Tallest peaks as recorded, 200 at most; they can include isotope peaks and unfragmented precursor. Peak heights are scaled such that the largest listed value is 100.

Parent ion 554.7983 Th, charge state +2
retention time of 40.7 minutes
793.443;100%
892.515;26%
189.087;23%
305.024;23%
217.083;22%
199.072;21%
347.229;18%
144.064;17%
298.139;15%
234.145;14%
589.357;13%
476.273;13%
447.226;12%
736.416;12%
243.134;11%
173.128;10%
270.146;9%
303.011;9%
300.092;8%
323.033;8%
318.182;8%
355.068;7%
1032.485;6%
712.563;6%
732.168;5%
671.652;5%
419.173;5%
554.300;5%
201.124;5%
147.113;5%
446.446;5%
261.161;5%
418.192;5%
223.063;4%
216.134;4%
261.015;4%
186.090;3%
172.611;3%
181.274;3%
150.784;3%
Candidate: DTVGFLEISK (prob. 0.99)
PTMs: none
Calculated mass: 1107.5812 Da
Mass error: +0.8 ppm
Explained intensity: 68%
Cleavages seen: 7 of 9
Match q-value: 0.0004
Protein match: (thale cress) hypothetical protein (At2g35605, A0A178VYP2)
Position in protein: 90-99
Organism: Arabidopsis thaliana
Neutral mass: 1107.582 Da
Order not shown by the fragments: D1-T2, G4-F5
Fragment ions: y1 = 147.113; y2 = 234.145; y3 = 347.229; y4 = 476.273; y5 = 589.357; y7 = 793.443; y8 = 892.515; b2 = 217.083; y2-H2O = 216.134; b2-H2O = 199.072; b3-H2O = 298.139; a2 = 189.087; internal TV-CO = 173.128; internal TV = 201.124; internal LE = 243.134; internal FL = 261.161; internal GFL = 318.182; internal GFLE = 447.226

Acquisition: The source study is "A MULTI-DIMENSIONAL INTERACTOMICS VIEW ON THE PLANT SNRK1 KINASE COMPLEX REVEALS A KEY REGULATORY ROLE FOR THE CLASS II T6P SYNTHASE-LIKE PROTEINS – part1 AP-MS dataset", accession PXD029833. The sample under study is from Arabidopsis thaliana. Digested with trypsin.